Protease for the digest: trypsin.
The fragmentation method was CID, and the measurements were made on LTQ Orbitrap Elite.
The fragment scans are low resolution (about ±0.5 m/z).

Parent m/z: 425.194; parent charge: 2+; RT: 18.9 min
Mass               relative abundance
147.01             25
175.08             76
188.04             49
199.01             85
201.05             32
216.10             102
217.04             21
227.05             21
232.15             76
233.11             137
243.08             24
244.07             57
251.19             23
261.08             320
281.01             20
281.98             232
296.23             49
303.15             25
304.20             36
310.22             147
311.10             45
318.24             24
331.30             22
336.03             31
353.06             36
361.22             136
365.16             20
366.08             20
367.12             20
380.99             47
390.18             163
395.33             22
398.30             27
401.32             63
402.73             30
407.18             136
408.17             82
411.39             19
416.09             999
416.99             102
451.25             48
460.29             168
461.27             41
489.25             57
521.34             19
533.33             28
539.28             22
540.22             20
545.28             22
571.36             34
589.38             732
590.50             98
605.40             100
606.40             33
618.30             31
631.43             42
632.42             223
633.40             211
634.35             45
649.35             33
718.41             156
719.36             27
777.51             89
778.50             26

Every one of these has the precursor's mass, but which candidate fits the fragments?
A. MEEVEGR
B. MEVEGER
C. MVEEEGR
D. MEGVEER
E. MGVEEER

Result: A, MEEVEGR.

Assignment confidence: 99%
Fragment annotation:
175.08,y1 +R
232.15,y2 +G
361.22,y3 +E
460.29,y4 +V
589.38,y5 +E
718.41,y6 +E
261.08,b2 +ME
390.18,b3 +E
489.25,b4 +V
618.30,b5 +E
571.36,y5-H2O
243.08,b2-H2O
233.11,a2
416.09,precursor-H2O 2+
590.50,y5 isotope
719.36,y6 isotope